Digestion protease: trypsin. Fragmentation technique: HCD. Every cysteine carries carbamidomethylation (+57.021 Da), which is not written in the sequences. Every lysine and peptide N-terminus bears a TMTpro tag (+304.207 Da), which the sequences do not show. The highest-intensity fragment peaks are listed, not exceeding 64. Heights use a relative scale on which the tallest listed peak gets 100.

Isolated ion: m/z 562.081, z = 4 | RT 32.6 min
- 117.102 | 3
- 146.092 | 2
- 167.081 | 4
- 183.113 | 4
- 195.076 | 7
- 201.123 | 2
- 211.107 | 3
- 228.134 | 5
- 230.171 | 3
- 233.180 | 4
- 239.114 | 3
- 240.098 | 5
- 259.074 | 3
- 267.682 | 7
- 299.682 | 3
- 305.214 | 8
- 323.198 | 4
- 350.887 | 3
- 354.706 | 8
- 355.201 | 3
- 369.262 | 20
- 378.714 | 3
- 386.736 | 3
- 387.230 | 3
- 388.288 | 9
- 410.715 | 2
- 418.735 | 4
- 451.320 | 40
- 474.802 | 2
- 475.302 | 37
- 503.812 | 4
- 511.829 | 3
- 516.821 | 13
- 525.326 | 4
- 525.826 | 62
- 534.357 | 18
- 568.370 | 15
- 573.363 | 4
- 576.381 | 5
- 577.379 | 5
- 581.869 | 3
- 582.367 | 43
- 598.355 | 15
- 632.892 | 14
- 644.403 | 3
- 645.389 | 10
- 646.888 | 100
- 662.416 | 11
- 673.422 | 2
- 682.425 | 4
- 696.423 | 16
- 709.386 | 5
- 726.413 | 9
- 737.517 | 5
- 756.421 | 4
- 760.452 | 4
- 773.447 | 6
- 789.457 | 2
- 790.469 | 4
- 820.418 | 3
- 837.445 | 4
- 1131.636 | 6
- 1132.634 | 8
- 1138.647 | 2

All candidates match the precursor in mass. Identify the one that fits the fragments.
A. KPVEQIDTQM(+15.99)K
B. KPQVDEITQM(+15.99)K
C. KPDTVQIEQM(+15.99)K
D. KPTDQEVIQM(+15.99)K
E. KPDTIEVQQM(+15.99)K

Answer: E
Matched b and y fragment ions: 7 for A, 7 for B, 9 for C, 8 for D and 12 for E.

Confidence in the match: secure
Ions assigned:
228.13 internal VQ
267.68 y2-CH4SO++
299.68 y2++
305.21 whole tag
355.20 y3-NH3++
369.26 b1++
451.32 y1
475.30 b3++
516.82 b4-H2O++
525.83 b4++
534.36 y2-CH4SO
573.36 b5-H2O++
582.37 b5++
598.36 y2
646.89 b6++
662.42 y3-CH4SO
696.42 b7++
709.39 y3-NH3
726.41 y3
737.52 b1
760.45 b8++
790.47 y4-CH4SO
837.45 y4-NH3